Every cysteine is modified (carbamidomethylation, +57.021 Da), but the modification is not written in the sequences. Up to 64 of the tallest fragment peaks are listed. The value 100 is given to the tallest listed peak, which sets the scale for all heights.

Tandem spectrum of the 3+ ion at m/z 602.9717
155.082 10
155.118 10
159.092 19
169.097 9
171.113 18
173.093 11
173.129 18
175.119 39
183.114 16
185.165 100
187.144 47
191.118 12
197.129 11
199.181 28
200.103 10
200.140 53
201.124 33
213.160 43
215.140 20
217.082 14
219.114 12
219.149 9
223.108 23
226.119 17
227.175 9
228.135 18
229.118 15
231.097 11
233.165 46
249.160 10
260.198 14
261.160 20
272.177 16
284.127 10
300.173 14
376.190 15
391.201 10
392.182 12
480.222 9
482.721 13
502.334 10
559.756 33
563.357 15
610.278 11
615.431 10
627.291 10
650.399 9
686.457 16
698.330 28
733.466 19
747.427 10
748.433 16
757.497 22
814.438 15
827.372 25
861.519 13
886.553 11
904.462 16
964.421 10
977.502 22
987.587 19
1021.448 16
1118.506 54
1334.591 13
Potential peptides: {"LVFLDTPGHEAFSSMR": "99%"}
PTMs: none; Calculated mass: 1805.8771 Da; Mass error: +9.0 ppm; Bonds covered: 11 of 15; Stretches of unproven order: L1-V2, F3-L4, S13-M15
Fragment annotation:
m/z 175.119: y1
m/z 185.165: a2
m/z 213.160: b2
m/z 376.190: internal-FLD
m/z 480.222: y4
m/z 482.721: y8^2
m/z 559.756: y10^2
m/z 610.278: y11^2
m/z 627.291: y5
m/z 698.330: y6
m/z 827.372: y7
m/z 964.421: y8
m/z 1021.448: y9
m/z 1118.506: y10
m/z 1334.591: y12

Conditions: The enzyme used for digestion was trypsin. Spectrometer: Q Exactive.